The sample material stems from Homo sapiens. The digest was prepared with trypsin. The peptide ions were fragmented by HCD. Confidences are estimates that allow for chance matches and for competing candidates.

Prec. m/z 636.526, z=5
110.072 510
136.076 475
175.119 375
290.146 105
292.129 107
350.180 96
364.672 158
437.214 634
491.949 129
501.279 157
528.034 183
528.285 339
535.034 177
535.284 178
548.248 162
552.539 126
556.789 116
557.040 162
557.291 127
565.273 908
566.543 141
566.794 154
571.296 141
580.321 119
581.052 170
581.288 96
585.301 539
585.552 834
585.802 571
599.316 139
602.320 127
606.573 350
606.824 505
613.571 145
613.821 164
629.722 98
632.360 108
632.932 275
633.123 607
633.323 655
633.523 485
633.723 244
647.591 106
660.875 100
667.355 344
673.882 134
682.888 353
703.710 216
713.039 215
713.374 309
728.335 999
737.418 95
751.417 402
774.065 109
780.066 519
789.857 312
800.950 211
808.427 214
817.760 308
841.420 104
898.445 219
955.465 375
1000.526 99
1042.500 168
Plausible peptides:
1) EDAARRPLLAVATHVHFDHSGGLYQFDR, 99%
Explained intensity: 61% | Measured neutral mass: 3177.594 Da | Residues whose order the peaks leave open: E1-R6, P7-A12, H16-D18
Annotated peaks:
175.12	y1
290.15	y2
437.21	y3
565.27	y4
728.34	y5
364.67	y5²⁺
841.42	y6
898.45	y7
955.47	y8
1042.50	y9
789.86	y13²⁺
350.18	b6²⁺
632.36	b12²⁺
682.89	b13²⁺
751.42	b14²⁺
501.28	b14³⁺
800.95	b15²⁺
1000.53	b18²⁺
667.36	b18³⁺
713.04	b19³⁺
780.07	b22³⁺
817.76	b23³⁺
548.25	y4-NH3
673.88	b13-H2O²⁺
633.12	precursor-NH3⁵⁺
292.13	internal YQ
110.07	H immonium
136.08	Y immonium
633.32	precursor-NH3⁵⁺ isotope
633.52	precursor-NH3⁵⁺ 2nd isotope
633.72	precursor-NH3⁵⁺ 3rd isotope
713.37	b19³⁺ isotope